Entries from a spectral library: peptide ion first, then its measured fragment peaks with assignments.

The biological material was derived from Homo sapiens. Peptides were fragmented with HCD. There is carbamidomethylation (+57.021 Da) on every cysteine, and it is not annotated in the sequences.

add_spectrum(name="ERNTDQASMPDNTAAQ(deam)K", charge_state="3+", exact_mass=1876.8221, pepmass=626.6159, moz=[845.402,423.205,902.398,104.053,884.387,616.269,628.274,1033.438,744.327,748.348,633.318,1005.444,815.365,101.072,844.415,129.103,372.667,442.695,408.187,147.113,1063.473,874.403,976.440,327.130,286.178,598.255,570.250,213.087,418.229,317.151,201.123,488.725,787.366,422.712,130.087,451.702,932.460,399.180,470.218,258.144,599.353,175.120,155.082,355.150,249.160,828.379,433.693,143.082,410.168,347.193,364.156,434.184,191.085,269.125,363.663,370.687,519.283,553.234,136.076,975.444,827.390,216.098,414.696,726.320,615.289,173.092,159.076,501.240,481.205,141.066,682.274,158.093,185.092,276.156,499.217,699.293,299.632,391.673,428.174,420.186,390.666,120.081,632.331,308.638,386.178,482.193,848.397,240.134,384.154,110.072,483.236,248.161,988.440,425.183,443.692,867.361,717.307,429.191,106.049,518.279], I=[100,49,36,34,34,31,29,17,16,16,14,13,12,11,11,11,9,9,9,9,9,8,8,7,7,7,7,7,7,6,6,6,6,6,5,5,5,5,5,5,4,4,4,4,4,4,4,4,4,4,4,4,4,4,4,4,4,4,4,2,2,2,2,2,2,2,2,2,2,2,2,2,2,2,2,2,2,2,2,2,2,2,2,2,2,2,2,2,2,2,2,2,2,2,2,2,1,1,1,1], assignment=["y8+","y8++","b8+","imm M","b8-H2O+","b5+","","b9+","b6+","y7+","y6+","a9+","b7+","imm Q","","y1-H2O+","b6++","b8-H2O++","b7++","y1+","y10+","a8+","y9+","PDN internal","","b5-H2O+","PDNTAA internal","PD internal","y4+","","","y9++","a7+","","y1-NH3+","b8++","","b7-H2O++","","y2-H2O+","","","TA-H2O internal","","","y8-NH3+","","AA internal","","y3+","b6-NH3++","","","b2-NH3+","b6-H2O++","","y5+","","","","y8-H2O+","NT internal","","b6-H2O+","","TA internal","AS internal","b4+","","AS-H2O internal","","","PD-CO internal","y2+","PDNTA internal","","b5-H2O++","","","","","","","b5++","","","","","","","b4-H2O+","","","","","","","","",""])
Assignment confidence: 99%

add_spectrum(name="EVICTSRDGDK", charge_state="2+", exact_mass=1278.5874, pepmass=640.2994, moz=[591.338,201.124,526.245,631.300,229.119,938.402,129.103,147.113,1051.486,432.247,778.373,582.823,319.163,380.164,525.279,379.162,375.244,582.327,130.086,750.422,469.702,547.820,533.824,630.381,848.406,266.121,600.341,632.293,110.072,183.113,595.339,576.278,265.119,921.382,961.440,374.240,234.145,237.124,133.044,136.076,677.320,434.191,200.139,260.196,216.136,620.249,864.422,940.388,175.120,657.386,768.431,217.083,523.756,630.787,102.056,600.830,1036.461,342.202,465.253,416.301,497.174,216.100,678.331,517.242,335.194,211.107,258.145,1133.486,590.285,406.206,357.218,156.102,203.849,276.156,638.427,720.255], I=[100,61,60,43,39,35,31,29,24,23,22,21,19,19,18,17,15,15,14,14,14,14,11,11,11,10,10,10,10,10,9,9,9,9,9,8,8,7,7,5,5,5,5,4,4,4,4,4,4,4,4,3,3,3,3,3,3,3,3,3,3,3,3,3,3,3,3,3,3,3,3,3,2,2,2,2], assignment=["","a2+","y9++","precursor-H2O++","b2+","y8+","y1-H2O+","y1+","y9+","","y7+","","y3+","","","","","","y1-NH3+","","y8++","","","","","","","","","","","","","y8-NH3+","b8+","","","","imm C(cam)","","y6+","y4+","","","","","","","","","","","","","a1+","","","b3+","","","","","","y9-H2O++","","b2-H2O+","","b10+","y5+","","","","","","",""])
Assignment confidence: 99%

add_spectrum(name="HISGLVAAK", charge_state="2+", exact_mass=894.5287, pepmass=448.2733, moz=[223.156,110.072,361.028,343.018,645.396,251.151,289.188,129.103,147.114,178.135,149.024,130.087,218.150,758.479,149.045,360.031,508.292,607.359,342.020,326.986,258.146,428.252,678.394,359.031,357.215,341.018,138.067,363.027,388.258,151.043,410.241,481.282,499.289,290.163,400.215,329.183,619.323,206.130,345.014,480.297,150.046,200.140,329.220,192.945,558.366,383.232,650.397,284.012,201.125,471.295,339.206,227.043,225.044,395.207,565.311,325.988,589.348,284.161,432.091,136.076,166.062,234.124,579.365,749.436,343.236,457.290,400.265,454.268,494.275,147.066,223.065,226.044,660.386,431.088,240.135,636.355,382.207,183.114,189.088,250.120,213.124,496.313,149.013,721.439,224.065,167.056,371.232,277.924,345.997,372.229,147.102,129.094,412.255,324.986,470.301,490.275,537.289,148.066,171.113,301.188], I=[100,67,62,61,55,46,26,24,23,22,20,18,18,16,16,16,15,15,14,14,14,12,11,10,10,10,9,9,8,8,8,8,8,7,7,6,6,6,6,5,5,5,4,4,4,4,4,4,4,4,4,4,3,3,3,3,3,2,2,2,2,2,2,2,2,2,2,2,2,2,1,1,1,1,1,1,1,1,1,1,1,1,1,1,1,1,1,1,1,1,1,1,1,1,1,1,1,1,1,1], assignment=["a2+","imm H","","","y7+","b2+","y3+","y1-H2O+","y1+","","","y1-NH3+","y2+","y8+","","","b5+","b6+","","","ISG internal","","b7+","","SGLV internal","","","","y4+","","","","","","","","","","","a5+","","y2-H2O+","","","y6+","","a7+","","y2-NH3+","","","","","b4+","","","b6-H2O+","","","","","","a6+","b8+","","","","","","","","","b7-H2O+","","ISG-H2O internal","","","","","","","","","a8+","","","y4-NH3+","","","","","","","","","b5-H2O+","","","GL internal",""])
Assignment confidence: 99%

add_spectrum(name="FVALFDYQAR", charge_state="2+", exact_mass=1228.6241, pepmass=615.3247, moz=[219.151,983.499,120.082,799.377,247.146,537.282,318.183,912.463,652.309,933.519,820.439,300.173,272.176,175.120,157.135,141.103,136.077,185.129,749.399,233.166,129.103,284.011,914.455,1082.569,244.094,403.270,799.229,496.999,247.122,235.108,332.198,1175.780,255.021,187.088,472.289,315.041,376.190,809.365,374.215,1084.572,171.114,143.118,400.697,242.153,284.195,592.560,494.324,213.994,213.701,313.028,201.125,147.113,393.302,292.131,315.208,110.072,158.093,299.923,130.087,173.130,159.092,232.003,151.970], I=[100,99,84,68,61,41,39,33,29,26,24,15,13,13,11,8,7,6,6,6,5,5,4,3,3,3,3,2,2,2,2,2,2,2,2,2,2,2,2,2,2,2,2,2,2,2,1,1,1,1,1,1,1,1,1,1,1,1,1,1,1,1,1], assignment=["a2+","y8+","imm F","y6+","b2+","y4+","b3+","y7+","y5+","","","b3-H2O+","","y1+","AL-CO internal","","imm Y","AL internal","","","","","","y9+","","","","","","","ALF internal","","","","","","LFD internal","","y3+","","VA internal","VA-CO internal","","","","","","","","","","","","YQ internal","","","y1-NH3+","","","","","",""])
Assignment confidence: 99%

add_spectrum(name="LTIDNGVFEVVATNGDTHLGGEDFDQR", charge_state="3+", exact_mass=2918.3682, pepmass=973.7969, moz=[303.177,1104.003,1442.680,263.139,923.385,537.315,916.413,215.139,565.268,866.878,235.144,1103.506,721.844,379.136,187.144,1036.463,1030.472,965.951,1297.086,597.284,277.118,1274.571,376.182,492.220,1454.791,1173.527,1732.751,1341.710,243.133,831.365,376.228,197.128,136.076,1095.984,680.295,120.081,310.212,227.102,1037.452,1216.558,1409.719,866.365,1239.579,1016.470,1353.628,1153.536,505.265,1560.664,869.402,1017.461,443.250,566.282,1296.586,768.352,1446.635,696.356,340.186,175.119,1182.048,822.405,1661.712,1095.493,780.838,605.303,1021.968,964.966,540.265,477.269,579.277,858.384,903.764,142.123,668.364,1904.863,582.293,744.324,1345.615,369.140,386.170,271.139,110.071,1410.688,637.792,1239.076,392.179,1094.999,129.102,1021.470,907.903,1353.115,1430.597,957.439,583.273,287.099,1447.619,1231.078,1284.667,1567.877,152.107,466.196], I=[100,84,62,55,50,49,47,38,36,34,32,31,30,29,29,27,26,24,24,22,21,20,20,20,20,18,18,18,18,18,17,17,16,16,16,15,15,15,15,14,14,14,14,13,13,13,13,13,12,12,12,12,12,11,11,11,11,11,11,10,10,10,10,10,10,9,9,9,9,9,9,9,9,9,9,9,8,8,8,8,8,8,8,8,7,7,5,5,5,5,5,5,5,5,5,4,4,4,4,4], assignment=["y2+","y20++","","","y8+","","y17++","b2+","y4+","y16++","","","","","a2+","y9+","y19++","y18++","y24++ isotope","b6-NH3+","FE internal","y11+","","","","y10+","y16+","b13-H2O+","","y15++","","b2-H2O+","","","y5+","imm F","b3-H2O+","","","","","y7+","y23++ isotope","","y25++ isotope","y21++","","y14+","","","b4+","","y24++","","y13+","b7-NH3+","","y1+","y22++","","y15+","y20-NH3++","y14++","","y19-H2O++ isotope","","b5-NH3+","","","","","","","","","","","","DNGV internal","NGV internal","imm H","","y11++","y23++","","y20-H2O++","","y19-H2O++","y17-NH3++","y25++","","y18-NH3++","","DNG internal","","","","","",""])
Assignment confidence: 99%